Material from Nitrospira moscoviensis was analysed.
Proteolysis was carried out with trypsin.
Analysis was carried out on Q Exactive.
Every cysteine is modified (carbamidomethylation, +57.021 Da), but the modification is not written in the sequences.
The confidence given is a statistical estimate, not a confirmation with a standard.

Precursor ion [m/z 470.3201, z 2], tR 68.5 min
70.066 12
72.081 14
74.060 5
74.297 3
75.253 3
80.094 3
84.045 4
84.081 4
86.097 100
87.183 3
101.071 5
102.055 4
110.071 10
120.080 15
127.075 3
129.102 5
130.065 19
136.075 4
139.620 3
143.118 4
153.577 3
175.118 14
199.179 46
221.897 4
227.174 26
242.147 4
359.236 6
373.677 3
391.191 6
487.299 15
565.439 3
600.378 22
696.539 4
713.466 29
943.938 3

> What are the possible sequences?
LLILQALR
Conf.: 99%
Could also be: -

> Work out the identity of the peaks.
imm. Q-NH3 84.045; imm. L/I 86.097; imm. Q 101.071; y1 175.118; a2 199.179; b2 227.174; LQ internal 242.147; y3 359.236; y4 487.299; y5 600.378; y6 713.466